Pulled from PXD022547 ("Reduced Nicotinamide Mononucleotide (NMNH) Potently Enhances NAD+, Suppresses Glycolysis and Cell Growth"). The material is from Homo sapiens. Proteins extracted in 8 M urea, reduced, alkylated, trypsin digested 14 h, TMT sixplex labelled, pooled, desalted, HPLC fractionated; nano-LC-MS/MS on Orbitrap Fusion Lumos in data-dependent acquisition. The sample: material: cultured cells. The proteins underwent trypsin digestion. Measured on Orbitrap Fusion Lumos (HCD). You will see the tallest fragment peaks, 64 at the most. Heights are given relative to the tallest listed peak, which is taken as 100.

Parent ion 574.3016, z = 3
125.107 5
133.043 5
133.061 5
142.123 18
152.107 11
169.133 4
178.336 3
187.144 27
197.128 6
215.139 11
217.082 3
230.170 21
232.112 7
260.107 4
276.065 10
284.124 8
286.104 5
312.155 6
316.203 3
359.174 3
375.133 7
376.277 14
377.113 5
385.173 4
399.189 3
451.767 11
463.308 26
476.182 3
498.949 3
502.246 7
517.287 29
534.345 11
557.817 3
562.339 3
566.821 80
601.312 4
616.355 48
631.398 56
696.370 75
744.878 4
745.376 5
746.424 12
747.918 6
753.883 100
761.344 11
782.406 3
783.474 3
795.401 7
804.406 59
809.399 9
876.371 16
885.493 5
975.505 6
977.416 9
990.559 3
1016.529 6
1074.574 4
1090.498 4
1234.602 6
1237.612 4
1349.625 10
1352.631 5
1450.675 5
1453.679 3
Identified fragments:
  376.277 y1 +K[+229.1629]
  463.308 y2 +S
  534.345 y3 +A
  631.398 y4 +P
  316.203 y4++
  746.424 y5 +D
  451.767 y6++ +R
  517.287 y7++ +M
  566.821 y8++ +V
  616.355 y9++ +V
  696.370 y10++ +C[+57.0215]
  753.883 y11++ +D
  804.406 y12++ +T
  215.139 b2 +LT
  1090.498 b9
  885.493 y6-NH3
  557.817 y8-H2O++
  744.878 y11-H2O++
  745.376 y11-NH3++
  795.401 y12-H2O++
  197.128 b2-H2O
  312.155 b3-H2O
  187.144 a2
  217.082 int(TD)
  232.112 int(C[+57.0215]V-CO)
  260.107 int(C[+57.0215]V)
  276.065 int(DC[+57.0215])
  284.124 int(DPA)
  359.174 int(C[+57.0215]VV)
  375.133 int(DC[+57.0215]V)
  377.113 int(TDC[+57.0215])
  476.182 int(TDC[+57.0215]V)
  502.246 int(VMRD)
  133.043 imm. C(cam)
  230.170 whole tag
Proposed sequence: LTDC[+57.0215]VVMRDPASK[+229.1629]
Match probability: 0.99
Elemental formula: C69[13C]4H126N19[15N]O23S2
Cleavages seen: 12 of 12
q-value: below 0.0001
From protein: Heterogeneous nuclear ribonucleoproteins A2/B1 (HNRNPA2B1, P22626)
Location: 47-59
Species: Homo sapiens
Observed mass: 1719.883 Da